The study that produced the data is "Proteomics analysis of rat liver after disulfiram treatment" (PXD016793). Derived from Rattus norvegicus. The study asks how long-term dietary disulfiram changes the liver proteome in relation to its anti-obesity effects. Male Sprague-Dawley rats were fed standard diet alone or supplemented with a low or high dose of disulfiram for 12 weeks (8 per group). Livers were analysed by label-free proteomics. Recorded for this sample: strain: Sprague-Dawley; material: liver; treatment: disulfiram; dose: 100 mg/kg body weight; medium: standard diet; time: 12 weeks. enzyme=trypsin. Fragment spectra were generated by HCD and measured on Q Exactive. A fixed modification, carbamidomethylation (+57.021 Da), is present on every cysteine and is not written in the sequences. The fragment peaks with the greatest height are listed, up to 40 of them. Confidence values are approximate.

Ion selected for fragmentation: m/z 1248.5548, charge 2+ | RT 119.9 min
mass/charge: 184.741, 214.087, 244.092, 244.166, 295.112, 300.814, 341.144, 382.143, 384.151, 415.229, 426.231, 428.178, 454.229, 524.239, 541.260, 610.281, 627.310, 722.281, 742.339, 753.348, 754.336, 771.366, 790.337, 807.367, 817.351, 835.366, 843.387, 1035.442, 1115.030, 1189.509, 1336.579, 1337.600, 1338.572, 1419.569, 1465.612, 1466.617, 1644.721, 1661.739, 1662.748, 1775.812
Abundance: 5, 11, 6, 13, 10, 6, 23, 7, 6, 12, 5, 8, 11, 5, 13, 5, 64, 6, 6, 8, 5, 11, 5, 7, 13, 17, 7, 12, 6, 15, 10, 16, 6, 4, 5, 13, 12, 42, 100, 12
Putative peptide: FM[+15.9949]SPDQLPVEFGGTMTDPDGNPK
Probability: 99%
Lower-ranked matches: none close
PTMs: oxidation on M2
Precursor error: -1.4 ppm
Matched intensity: 58%
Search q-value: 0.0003
Stretches of unproven order: F1-M2, P4-Q6, P8-V9, G12-M15, P18-D19, G20-N21, P22-K23
Interpreted peaks: 244.166 = y2; 415.229 = y4; 627.310 = y6; 742.339 = y7; 843.387 = y8; 1189.509 = y12; 1336.579 = y13; 1465.612 = y14; 1661.739 = y16; 295.112 = b2; 382.143 = b3; 722.281 = b6; 835.366 = b7; 610.281 = y6-NH3; 1644.721 = y16-NH3; 771.366 = b7-CH4SO; 817.351 = b7-H2O; 807.367 = a7; 244.092 = DQ internal; 341.144 = PDQ internal; 384.151 = PDGN internal; 428.178 = SPDQ internal; 454.229 = PDQL internal